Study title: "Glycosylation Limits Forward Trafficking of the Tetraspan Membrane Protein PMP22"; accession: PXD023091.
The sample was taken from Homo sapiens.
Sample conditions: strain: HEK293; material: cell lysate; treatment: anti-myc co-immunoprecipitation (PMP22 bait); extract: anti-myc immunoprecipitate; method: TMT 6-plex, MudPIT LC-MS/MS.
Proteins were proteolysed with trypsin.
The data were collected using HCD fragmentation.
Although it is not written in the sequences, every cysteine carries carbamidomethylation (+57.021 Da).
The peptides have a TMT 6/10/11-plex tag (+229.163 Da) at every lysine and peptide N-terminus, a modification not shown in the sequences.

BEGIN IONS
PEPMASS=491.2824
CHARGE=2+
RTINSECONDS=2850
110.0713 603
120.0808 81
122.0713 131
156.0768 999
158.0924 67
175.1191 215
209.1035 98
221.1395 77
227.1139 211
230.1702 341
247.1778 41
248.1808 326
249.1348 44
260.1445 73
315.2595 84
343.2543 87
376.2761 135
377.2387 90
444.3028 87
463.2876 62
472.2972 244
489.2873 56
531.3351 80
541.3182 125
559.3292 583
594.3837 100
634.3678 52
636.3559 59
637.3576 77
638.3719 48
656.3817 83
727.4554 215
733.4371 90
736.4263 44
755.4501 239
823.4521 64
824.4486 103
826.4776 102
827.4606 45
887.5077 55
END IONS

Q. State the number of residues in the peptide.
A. Peptide length = 7 residues.

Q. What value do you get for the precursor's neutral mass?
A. Subtract 1.00728 from the m/z and multiply the result by 2: 980.550 Da.

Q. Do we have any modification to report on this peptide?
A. No modification to report.

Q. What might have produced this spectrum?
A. LESPVAH (99%)

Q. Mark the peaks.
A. 156.0768 (y1); 227.1139 (y2); 343.2543 (b1); 472.2972 (b2); 559.3292 (b3); 656.3817 (b4); 755.4501 (b5); 209.1035 (y2-H2O); 541.3182 (b3-H2O); 638.3719 (b4-H2O); 315.2595 (a1); 444.3028 (a2); 531.3351 (a3); 727.4554 (a5); 110.0713 (Imm-H); 230.1702 (tag ion)

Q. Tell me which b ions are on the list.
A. b1, b2, b3, b4 and b5.

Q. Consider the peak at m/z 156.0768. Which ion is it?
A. Peak m/z 156.0768 -> y1: the last residue (H), charge 1+.